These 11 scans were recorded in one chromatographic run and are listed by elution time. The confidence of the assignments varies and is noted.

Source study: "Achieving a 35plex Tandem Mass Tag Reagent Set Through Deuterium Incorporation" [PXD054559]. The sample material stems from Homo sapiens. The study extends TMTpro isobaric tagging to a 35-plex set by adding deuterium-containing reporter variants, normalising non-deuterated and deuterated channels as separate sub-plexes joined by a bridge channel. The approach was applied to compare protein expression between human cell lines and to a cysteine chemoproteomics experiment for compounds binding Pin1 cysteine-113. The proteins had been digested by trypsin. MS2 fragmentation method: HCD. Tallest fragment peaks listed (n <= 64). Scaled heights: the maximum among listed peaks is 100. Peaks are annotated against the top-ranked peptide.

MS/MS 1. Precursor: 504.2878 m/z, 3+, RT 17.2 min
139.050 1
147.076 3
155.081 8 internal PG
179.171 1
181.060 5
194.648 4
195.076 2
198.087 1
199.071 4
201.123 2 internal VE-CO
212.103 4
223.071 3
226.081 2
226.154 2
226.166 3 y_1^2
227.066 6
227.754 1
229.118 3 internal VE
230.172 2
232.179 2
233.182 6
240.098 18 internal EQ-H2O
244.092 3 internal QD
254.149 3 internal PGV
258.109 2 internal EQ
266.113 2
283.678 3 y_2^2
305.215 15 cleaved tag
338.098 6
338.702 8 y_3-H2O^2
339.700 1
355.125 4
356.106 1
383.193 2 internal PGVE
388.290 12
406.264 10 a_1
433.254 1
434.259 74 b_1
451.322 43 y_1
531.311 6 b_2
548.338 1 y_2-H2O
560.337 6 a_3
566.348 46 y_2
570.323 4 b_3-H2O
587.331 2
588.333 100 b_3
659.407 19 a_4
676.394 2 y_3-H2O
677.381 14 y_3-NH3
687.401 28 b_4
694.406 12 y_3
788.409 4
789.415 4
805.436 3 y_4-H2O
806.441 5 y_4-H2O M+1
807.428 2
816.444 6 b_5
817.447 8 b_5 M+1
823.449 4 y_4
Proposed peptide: (tmtpro)-EPGVEQDK(tmtpro) at M+1
Match confidence: 99%
Protein match: Discoidin, CUB and LCCL domain-containing protein 2 (DCBLD2, Q96PD2)
Residues: 397-404
Order not fixed by the main ion series: none

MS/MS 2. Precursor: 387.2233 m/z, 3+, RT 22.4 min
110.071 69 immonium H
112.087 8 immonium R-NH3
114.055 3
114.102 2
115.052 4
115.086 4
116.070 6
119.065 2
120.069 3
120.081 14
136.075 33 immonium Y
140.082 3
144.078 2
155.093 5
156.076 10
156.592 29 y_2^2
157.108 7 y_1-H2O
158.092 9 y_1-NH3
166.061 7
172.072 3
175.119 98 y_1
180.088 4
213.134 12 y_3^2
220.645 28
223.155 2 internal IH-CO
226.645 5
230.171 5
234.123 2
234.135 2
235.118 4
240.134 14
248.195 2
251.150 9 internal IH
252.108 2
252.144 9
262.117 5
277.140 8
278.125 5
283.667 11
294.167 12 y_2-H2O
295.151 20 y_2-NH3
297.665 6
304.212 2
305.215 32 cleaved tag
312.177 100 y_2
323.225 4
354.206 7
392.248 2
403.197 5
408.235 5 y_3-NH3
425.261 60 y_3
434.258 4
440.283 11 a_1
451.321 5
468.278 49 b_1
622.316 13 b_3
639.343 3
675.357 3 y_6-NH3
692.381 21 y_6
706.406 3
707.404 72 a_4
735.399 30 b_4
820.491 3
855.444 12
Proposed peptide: (tmtpro)-YN(-nh3)GLIHR
Match confidence: 70%
Alternatives: another sequence or form [30%]

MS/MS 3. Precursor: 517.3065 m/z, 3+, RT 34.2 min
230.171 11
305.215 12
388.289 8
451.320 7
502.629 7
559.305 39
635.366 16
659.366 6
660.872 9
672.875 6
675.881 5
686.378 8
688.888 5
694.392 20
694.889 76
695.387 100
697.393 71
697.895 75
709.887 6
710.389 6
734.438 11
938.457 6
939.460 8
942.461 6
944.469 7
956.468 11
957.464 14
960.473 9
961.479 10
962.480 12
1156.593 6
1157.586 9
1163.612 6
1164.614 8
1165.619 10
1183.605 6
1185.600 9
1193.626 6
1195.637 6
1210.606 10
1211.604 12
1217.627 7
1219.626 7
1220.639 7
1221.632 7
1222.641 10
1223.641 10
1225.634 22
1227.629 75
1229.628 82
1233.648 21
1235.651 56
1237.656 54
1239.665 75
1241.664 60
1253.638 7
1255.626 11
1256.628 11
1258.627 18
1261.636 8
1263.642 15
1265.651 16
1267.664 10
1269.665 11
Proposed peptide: none found

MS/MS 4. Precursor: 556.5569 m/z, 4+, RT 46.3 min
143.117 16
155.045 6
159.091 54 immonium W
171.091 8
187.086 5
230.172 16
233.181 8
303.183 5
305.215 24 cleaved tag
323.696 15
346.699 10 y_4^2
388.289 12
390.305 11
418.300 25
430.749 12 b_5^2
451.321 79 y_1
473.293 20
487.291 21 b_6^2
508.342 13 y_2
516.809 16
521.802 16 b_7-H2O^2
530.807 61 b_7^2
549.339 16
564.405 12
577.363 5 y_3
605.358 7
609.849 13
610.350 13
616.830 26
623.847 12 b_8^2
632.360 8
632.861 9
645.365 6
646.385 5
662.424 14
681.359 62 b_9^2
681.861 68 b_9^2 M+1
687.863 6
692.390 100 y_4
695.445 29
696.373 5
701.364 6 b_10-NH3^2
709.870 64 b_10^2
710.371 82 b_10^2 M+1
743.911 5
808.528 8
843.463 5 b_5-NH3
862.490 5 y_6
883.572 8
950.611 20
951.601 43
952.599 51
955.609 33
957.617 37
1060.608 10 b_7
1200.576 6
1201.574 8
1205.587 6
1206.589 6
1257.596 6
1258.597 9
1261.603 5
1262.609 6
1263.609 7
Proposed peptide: (tmtpro)-NRPTSISWDGLDS(-h2o)GK(tmtpro)
Match confidence: 75%
Alternatives: (tmtpro)-NRPTSISWDGLD(-h2o)SGK(tmtpro) [15%]
The site of the modification is ambiguous.
Protein match: Phosphatidylethanolamine-binding protein 1 (PEBP1, P30086)
Residues: 48-62

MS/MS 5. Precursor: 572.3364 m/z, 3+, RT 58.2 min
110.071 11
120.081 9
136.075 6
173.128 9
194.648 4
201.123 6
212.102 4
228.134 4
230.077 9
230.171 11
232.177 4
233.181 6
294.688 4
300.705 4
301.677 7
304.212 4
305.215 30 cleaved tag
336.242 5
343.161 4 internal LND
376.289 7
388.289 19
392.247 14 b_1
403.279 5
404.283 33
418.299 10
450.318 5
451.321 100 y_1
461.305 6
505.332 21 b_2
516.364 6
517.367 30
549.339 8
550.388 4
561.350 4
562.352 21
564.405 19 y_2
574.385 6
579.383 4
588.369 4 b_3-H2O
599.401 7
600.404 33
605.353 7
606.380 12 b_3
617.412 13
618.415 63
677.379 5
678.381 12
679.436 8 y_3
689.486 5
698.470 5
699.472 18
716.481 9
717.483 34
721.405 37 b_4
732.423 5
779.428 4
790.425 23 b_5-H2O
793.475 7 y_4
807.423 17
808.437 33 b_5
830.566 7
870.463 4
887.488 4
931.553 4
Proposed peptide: (tmtpro)-SLTDSLNDIK(tmtpro) at M+1
Match confidence: 99%
Protein match: Protein lin-9 homolog (LIN9, Q5TKA1)
Residues: 490-499
Order not fixed by the main ion series: none

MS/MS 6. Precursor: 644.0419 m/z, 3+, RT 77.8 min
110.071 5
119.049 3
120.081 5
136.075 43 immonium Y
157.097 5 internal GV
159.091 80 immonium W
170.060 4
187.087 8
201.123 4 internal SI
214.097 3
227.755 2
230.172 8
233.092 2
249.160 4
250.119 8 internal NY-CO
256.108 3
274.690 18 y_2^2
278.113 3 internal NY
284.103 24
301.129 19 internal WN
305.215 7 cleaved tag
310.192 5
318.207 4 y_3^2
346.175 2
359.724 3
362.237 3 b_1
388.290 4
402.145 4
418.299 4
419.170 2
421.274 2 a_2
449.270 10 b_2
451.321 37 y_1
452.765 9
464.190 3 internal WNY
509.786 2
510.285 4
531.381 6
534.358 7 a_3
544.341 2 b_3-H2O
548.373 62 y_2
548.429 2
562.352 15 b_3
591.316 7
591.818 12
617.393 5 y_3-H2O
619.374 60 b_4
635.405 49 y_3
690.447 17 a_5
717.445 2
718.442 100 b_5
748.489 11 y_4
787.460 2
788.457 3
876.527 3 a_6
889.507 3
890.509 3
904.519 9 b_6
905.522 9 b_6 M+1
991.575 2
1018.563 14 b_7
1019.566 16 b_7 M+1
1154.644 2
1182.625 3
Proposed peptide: (tmtpro)-GSIGVWNYISPK(tmtpro) at M+1
Match confidence: 99%
Protein match: Sodium-dependent neutral amino acid transporter B(0)AT2 (SLC6A15, Q9H2J7)
Residues: 128-139
Order not fixed by the main ion series: none

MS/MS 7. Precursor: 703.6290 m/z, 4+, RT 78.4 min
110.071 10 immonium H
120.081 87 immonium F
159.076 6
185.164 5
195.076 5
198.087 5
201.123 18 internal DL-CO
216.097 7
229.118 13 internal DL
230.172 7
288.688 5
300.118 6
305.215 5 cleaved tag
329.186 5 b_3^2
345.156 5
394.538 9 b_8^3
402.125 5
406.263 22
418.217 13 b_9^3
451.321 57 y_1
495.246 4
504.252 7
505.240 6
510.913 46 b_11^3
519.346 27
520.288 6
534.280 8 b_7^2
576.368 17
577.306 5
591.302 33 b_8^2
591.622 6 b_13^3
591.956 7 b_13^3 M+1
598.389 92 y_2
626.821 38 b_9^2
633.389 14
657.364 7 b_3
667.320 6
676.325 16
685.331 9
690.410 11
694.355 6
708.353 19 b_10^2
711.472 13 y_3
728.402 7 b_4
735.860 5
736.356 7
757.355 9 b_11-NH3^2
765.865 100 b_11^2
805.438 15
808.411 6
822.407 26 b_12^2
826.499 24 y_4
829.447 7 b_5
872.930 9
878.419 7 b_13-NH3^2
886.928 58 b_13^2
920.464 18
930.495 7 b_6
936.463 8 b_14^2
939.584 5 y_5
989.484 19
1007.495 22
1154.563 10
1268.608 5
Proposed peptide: (tmtpro)-NTHATTHNAYDLEVIDIFK(tmtpro) at M+1
Match confidence: 98%
Protein match: Poly [ADP-ribose] polymerase 1 (PARP1, P09874)
Residues: 820-838
Order not fixed by the main ion series: N1-H3

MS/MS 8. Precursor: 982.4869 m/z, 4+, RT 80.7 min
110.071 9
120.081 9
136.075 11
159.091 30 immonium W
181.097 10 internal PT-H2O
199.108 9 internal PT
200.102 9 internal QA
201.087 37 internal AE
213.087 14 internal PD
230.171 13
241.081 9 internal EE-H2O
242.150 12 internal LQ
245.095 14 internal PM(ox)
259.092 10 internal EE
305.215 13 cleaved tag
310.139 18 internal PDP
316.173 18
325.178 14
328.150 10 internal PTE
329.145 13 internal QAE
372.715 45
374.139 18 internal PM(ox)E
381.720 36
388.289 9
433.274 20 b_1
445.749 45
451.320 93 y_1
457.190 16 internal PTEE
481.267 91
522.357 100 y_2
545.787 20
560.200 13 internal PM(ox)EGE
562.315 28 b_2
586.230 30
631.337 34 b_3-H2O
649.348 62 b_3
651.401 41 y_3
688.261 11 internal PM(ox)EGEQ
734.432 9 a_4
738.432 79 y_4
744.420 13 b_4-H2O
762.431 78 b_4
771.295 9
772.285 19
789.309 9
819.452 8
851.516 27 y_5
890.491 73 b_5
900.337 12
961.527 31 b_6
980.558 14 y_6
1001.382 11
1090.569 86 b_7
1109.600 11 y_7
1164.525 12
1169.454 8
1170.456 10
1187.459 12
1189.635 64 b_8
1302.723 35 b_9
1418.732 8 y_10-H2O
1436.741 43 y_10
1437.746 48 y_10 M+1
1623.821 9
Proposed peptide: (tmtpro)-QESLQAEVIPDPM(ox)EGEQTWPTEEELSEAK(tmtpro) at M+2
Match confidence: 90%
Protein match: Pre-rRNA-processing protein TSR1 homolog (TSR1, Q2NL82)
Residues: 352-380
Order not fixed by the main ion series: P10-W19, P20-E22

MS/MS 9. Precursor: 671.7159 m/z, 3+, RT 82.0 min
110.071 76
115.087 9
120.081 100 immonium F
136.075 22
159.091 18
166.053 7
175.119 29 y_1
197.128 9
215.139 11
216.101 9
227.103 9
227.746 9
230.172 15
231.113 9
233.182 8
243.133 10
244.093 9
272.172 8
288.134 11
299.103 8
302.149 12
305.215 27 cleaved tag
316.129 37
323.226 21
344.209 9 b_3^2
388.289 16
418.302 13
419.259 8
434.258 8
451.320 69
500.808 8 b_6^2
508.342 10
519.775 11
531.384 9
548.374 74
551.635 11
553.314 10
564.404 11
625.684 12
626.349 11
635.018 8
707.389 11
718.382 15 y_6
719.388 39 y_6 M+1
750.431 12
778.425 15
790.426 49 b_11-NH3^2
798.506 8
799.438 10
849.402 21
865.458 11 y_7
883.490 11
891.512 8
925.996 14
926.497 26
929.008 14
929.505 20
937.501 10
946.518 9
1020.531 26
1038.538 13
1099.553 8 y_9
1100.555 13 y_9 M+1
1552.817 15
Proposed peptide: (tmtpro)-RPEILSFFSTNLQR at M+1
Match confidence: 60%
Alternatives: another sequence or form [40%]

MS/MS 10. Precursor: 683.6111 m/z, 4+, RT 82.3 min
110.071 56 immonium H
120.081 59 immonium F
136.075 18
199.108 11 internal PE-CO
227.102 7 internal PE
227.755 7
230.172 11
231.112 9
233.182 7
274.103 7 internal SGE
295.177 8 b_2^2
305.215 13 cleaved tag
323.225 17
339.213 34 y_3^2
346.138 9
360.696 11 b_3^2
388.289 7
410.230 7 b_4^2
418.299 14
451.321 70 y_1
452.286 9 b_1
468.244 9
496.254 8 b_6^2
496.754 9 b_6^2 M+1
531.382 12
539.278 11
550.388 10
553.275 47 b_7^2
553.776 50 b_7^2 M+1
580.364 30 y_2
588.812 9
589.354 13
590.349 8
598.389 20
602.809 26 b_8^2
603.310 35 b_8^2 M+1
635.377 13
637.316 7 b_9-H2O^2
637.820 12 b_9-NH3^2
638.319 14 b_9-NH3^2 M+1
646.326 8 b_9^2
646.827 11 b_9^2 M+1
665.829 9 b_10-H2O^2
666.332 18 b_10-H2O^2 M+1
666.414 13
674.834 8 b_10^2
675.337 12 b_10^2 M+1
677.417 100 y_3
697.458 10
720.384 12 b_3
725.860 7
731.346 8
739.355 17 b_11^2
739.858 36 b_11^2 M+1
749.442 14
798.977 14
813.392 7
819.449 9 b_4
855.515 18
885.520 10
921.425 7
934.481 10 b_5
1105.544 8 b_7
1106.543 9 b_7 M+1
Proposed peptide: (tmtpro)-FHMVDGNVSGEFTDLVPEK(tmtpro) at M+2
Match confidence: 99%
Protein match: Activator of 90 kDa heat shock protein ATPase homolog 1 (AHSA1, O95433)
Residues: 250-268
Order not fixed by the main ion series: F12-V16

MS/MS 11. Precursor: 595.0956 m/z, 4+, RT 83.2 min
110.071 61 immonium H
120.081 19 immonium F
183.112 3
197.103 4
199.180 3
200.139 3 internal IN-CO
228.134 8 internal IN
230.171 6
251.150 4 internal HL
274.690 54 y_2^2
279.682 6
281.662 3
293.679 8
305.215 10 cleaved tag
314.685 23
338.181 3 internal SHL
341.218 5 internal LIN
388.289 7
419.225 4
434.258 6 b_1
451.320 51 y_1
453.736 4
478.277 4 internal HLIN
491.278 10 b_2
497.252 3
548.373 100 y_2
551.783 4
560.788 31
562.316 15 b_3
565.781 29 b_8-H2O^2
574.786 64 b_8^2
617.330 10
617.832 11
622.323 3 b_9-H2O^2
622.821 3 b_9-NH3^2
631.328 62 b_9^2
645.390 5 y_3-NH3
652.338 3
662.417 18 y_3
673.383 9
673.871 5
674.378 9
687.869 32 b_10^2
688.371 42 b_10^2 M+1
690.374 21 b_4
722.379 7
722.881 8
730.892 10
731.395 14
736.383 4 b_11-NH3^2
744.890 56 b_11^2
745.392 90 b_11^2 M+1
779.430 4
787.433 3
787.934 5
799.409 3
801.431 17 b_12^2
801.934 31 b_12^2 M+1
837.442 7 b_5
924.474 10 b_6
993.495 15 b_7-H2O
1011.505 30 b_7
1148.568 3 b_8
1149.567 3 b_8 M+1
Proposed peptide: (tmtpro)-EGAQFSSHLINLLNPK(tmtpro) at M+1
Match confidence: 99%
Protein match: Phospholipase A-2-activating protein (PLAA, Q9Y263)
Residues: 635-650
Order not fixed by the main ion series: none